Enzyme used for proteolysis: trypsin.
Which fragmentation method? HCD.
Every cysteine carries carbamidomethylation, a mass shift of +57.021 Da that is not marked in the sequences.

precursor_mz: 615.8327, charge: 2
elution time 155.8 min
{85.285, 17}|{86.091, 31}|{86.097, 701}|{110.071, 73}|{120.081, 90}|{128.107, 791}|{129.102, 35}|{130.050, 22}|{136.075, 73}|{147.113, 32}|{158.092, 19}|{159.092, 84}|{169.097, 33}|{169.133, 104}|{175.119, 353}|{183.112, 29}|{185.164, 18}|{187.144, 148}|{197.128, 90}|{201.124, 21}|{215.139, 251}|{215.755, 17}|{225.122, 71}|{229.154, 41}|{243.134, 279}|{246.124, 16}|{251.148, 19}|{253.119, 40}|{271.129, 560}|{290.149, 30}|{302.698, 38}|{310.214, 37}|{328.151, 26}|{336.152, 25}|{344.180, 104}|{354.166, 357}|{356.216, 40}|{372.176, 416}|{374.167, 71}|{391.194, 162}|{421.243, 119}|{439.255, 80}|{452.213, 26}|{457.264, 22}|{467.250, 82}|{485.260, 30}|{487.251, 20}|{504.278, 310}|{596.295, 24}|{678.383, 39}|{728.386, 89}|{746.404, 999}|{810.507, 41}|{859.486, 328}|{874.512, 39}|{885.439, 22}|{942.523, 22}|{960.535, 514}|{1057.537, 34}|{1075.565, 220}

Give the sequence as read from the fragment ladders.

Taking the precursor at m/z 615.8327 with its charge of 2+, we get a neutral mass of 1229.651 Da.

The y series goes from the C-terminus, and its starting value is water plus a proton (19.018):
y1 175.119: +156.101 = R
y2 290.149: +115.030 = D
y3 391.194: +101.045 = T
y4 504.278: +113.084 = L/I
y6 746.404: +242.126 = a gap that could be E + L/I, or K + N
y7 859.486: +113.082 = L/I
y8 960.535: +101.049 = T
y9 1075.565: +115.030 = D
From the last y ion to the intact peptide (MH+): 155.09 = L/I with the terminal +42.01

b-ion ladder, read starting at the N-terminus, from a single proton (1.007):
b? 271.129: +270.122 = residues not identified by this step
b? 372.176: +101.047 = T
b? 485.260: +113.084 = L/I

Together the steps give (+42.01)-LDTL[gap 242.126]LTDR, with each open stretch written as its mass. L = Leu or Ile.

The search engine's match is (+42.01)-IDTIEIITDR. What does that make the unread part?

- EI: calculated 242.127, observed 242.126
Total: 1229.650 Da calculated, 1229.651 Da from the precursor.

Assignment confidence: confident
Peak labels:
86.097  Imm-L/I
128.107  a1
158.092  y1-NH3
175.119  y1
187.144  internal TI-CO
197.128  internal TI-H2O
215.139  internal TI
243.134  a2
253.119  b2-H2O
271.129  b2
290.149  y2
344.180  a3
354.166  b3-H2O
356.216  internal IEI
372.176  b3
374.167  y3-NH3
391.194  y3
421.243  y7-H2O++
457.264  a4
467.250  b4-H2O
485.260  b4
487.251  y4-NH3
504.278  y4
596.295  b5-H2O
746.404  y6
859.486  y7
942.523  y8-H2O
960.535  y8
1075.565  y9